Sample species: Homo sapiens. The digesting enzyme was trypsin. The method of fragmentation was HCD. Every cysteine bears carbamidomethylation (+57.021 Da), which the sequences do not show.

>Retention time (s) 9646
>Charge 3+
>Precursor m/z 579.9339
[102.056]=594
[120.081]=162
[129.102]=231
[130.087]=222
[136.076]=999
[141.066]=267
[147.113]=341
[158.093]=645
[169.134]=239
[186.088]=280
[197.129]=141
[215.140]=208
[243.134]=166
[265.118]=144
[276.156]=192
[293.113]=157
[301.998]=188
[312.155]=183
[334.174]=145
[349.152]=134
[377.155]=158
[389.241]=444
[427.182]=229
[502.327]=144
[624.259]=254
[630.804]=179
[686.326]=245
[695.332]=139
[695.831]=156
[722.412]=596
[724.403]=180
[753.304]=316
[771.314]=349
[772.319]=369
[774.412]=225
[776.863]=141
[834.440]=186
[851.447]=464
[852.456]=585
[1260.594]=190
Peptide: NAYEES[Formyl]LEHLETFK
Confidence in the match: 35%
Annotated peaks: 136.08 imm(Y); 158.09 a2; 102.06 imm(E); 147.11 y1; 186.09 b2; 686.33 y11-H2O^2+; 129.10 y1-H2O; 774.41 y6; 130.09 y1-NH3; 1260.59 y10; 630.80 y10^2+; 120.08 imm(F); 695.83 y11^2+ isotope; 776.86 y12^2+; 695.33 y11^2+; 349.15 b3